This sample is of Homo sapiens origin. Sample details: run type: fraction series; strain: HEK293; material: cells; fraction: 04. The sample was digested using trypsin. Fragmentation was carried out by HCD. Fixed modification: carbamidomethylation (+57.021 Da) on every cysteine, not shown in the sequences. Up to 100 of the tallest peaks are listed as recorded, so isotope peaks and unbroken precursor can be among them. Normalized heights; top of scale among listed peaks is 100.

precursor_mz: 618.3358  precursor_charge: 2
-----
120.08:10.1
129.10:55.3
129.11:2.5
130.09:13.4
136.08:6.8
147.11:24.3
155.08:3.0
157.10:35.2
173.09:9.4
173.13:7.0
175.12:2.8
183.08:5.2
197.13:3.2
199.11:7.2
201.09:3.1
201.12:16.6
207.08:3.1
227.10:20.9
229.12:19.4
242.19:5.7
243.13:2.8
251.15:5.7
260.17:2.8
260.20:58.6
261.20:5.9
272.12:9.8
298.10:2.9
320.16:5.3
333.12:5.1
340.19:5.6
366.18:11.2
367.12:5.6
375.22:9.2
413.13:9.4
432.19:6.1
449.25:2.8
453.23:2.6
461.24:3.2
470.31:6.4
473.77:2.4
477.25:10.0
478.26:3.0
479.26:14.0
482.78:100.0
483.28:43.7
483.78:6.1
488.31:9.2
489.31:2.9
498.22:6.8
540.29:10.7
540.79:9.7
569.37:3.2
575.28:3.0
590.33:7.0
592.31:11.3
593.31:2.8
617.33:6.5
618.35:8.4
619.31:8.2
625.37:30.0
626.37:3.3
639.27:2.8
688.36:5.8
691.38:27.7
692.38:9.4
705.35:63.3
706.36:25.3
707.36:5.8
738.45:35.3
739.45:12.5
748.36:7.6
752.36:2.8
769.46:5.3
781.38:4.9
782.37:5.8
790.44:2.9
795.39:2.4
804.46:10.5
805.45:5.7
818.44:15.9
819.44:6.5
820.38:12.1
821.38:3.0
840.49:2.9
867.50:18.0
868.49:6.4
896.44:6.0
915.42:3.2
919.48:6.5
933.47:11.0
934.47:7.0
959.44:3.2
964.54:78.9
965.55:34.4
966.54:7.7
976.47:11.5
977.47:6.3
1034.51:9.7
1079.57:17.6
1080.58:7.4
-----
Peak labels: y1 (147.11), y2 (260.20), y3 (375.22), y4 (488.31), y5 (625.37), y6 (738.45), y7 (867.50), y8 (964.54), y8²⁺ (482.78), y9 (1079.57), y9²⁺ (540.29), b1 (157.10), b2 (272.12), b4 (498.22), b6 (748.36), b8 (976.47), y1-NH3 (130.09), y2-H2O (242.19), y8-H2O²⁺ (473.77), a1 (129.10), internal PE-CO (199.11), internal LD-CO (201.12), internal PE (227.10), internal LD (229.12), internal EL (243.13), internal LH (251.15), internal PEL (340.19), internal HLD (366.18), internal LHLD (479.26), internal PELHL (590.33), internal PELHLD (705.35), y2 isotope (261.20), y8²⁺ isotope (483.28), y8²⁺ 2nd isotope (483.78), y4 isotope (489.31), y9²⁺ isotope (540.79), y5 isotope (626.37), internal PELHLD isotope (706.36), internal PELHLD 2nd isotope (707.36), y6 isotope (739.45), y8 isotope (965.55), b8 isotope (977.47), y9 isotope (1080.58)
Top candidate: (carb)-LDPELHLDIK
Estimated confidence: secure, 99%
Not ruled out: n/a
Mods: carbamylation on the N-terminus
Mass error: +1.0 ppm
Share of listed intensity explained: 71%
Neutral mass: 1234.657 Da
Stretches of unproven order: none